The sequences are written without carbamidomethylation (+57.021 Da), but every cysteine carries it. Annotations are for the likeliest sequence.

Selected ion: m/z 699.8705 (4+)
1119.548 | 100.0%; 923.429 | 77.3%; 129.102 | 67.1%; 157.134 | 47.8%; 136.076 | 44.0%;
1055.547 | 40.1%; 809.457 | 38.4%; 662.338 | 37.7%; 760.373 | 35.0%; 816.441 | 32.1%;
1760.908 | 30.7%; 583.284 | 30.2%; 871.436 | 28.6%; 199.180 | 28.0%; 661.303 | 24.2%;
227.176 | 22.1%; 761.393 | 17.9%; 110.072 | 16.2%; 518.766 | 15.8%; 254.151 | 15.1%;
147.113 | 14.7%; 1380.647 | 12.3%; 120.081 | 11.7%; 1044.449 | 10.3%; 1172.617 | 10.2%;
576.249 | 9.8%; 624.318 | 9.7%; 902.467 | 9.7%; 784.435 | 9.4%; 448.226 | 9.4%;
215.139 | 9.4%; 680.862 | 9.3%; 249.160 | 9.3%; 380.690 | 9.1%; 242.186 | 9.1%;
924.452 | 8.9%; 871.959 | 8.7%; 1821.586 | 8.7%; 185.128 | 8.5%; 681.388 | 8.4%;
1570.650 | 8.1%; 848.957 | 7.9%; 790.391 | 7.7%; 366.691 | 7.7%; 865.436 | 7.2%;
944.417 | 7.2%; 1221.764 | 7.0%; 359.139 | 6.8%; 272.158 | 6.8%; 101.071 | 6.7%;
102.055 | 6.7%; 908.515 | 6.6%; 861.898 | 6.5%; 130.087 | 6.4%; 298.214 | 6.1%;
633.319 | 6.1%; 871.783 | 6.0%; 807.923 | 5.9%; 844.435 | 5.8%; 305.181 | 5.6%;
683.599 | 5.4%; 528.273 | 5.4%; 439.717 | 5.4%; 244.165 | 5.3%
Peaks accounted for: 147.113 = y1, 305.181 = y3, 662.338 = y7, 1119.548 = y11, 624.318 = y12(2+), 680.862 = y13(2+), 816.441 = y16(2+), 1760.908 = y17, 871.436 = y24(3+), 185.128 = b2, 272.158 = b3, 661.303 = b6, 760.373 = b7, 380.690 = b7(2+), 923.429 = b8, 518.766 = b9(2+), 583.284 = b10(2+), 129.102 = y1-18, 130.087 = y1-17, 1055.547 = y11-64, 807.923 = y16-17(2+), 871.959 = y17-18(2+), 254.151 = b3-18, 157.134 = a2, 244.165 = a3, 199.180 = internal LL-28, 215.139 = internal TL, 227.176 = internal LL, 242.186 = internal LK, 359.139 = internal PNM[+15.9949], 101.071 = Imm-Q, 102.055 = Imm-E, 110.072 = Imm-H, 136.076 = Imm-Y
Proposed sequence: ALSDHHVYLEGTLLKPNM[+15.9949]VTAGQSAK
Confidence in the match: good, 90%
Elemental formula: C122H198N34O39S
Error: +9.0 ppm
Explained intensity: 75%
Bonds covered: 13 of 25
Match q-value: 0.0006
Measured neutral mass: 2795.453 Da
Residues the ladder does not order: A1-L2, D4-H6, G11-L13, P16-V19, T20-Q23, S24-A25

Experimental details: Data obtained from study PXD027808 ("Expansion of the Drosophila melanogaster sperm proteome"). Species of origin: Drosophila melanogaster. Sample details: strain: w1118; material: sperm from seminal vesicles; time: 7 days old; medium: cornmeal medium. Protease used: trypsin. Which instrument? Q Exactive.